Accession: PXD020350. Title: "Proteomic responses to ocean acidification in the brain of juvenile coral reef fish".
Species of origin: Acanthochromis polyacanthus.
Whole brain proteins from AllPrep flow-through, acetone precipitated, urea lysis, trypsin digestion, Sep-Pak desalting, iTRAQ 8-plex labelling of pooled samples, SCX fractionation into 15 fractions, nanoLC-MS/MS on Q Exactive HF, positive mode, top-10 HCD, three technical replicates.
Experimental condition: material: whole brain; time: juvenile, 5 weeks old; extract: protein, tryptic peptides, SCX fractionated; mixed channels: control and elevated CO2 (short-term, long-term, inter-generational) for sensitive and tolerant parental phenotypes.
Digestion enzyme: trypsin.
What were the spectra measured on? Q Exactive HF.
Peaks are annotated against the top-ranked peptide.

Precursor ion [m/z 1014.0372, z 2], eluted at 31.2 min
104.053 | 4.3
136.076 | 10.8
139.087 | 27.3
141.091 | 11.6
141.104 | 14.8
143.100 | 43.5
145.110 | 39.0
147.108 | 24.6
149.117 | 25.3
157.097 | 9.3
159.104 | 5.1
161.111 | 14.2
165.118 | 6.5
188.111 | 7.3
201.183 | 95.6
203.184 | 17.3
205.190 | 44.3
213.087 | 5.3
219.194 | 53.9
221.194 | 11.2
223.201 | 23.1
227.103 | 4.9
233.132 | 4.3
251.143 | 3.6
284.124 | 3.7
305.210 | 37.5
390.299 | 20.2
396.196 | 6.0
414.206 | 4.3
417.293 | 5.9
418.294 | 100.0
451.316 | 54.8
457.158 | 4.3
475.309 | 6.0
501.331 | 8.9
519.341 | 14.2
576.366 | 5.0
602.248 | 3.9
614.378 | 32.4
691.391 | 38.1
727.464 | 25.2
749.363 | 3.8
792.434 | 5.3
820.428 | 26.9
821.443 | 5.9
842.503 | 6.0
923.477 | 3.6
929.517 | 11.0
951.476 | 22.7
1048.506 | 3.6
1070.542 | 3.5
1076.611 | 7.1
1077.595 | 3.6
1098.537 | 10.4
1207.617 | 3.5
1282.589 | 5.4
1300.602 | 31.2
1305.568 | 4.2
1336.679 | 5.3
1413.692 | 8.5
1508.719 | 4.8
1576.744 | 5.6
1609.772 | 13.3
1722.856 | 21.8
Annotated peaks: 451.316 = y1 +K[+304.2054] | 614.378 = y2 +Y | 727.464 = y3 +I | 842.503 = y4 +D | 929.517 = y5 +S | 1076.611 = y6 +F | 1207.617 = y7 +M | 1336.679 = y8 +E | 1508.719 = y10 +GD | 1609.772 = y11 +T | 418.294 = b1 +[+304.2054]-I | 519.341 = b2 +T | 576.366 = b3 +G | 691.391 = b4 +D | 820.428 = b5 +E | 951.476 = b6 +M | 1098.537 = b7 +F | 1300.602 = b9 +SD | 1413.692 = b10 +I | 1576.744 = b11 +Y | 501.331 = b2-H2O | 1282.589 = b9-H2O | 390.299 = a1 | 792.434 = a5 | 923.477 = a6 | 1070.542 = a7 | 104.053 = M immonium | 136.076 = Y immonium | 305.210 = cleaved tag
Call: [+304.2054]-ITGDEMFSDIYK[+304.2054]
Probability: 99%
Close rivals: none close
Chemical formula: C77[13C]14H143N19[15N]2O28S | Theoretical neutral mass: 2026.0543 Da | Share of listed intensity explained: 48% | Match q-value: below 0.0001 | From protein: Translationally-controlled tumor protein homolog (A0A3Q1GIS5) | Measured neutral mass: 2026.060 Da | Order not shown by the fragments: none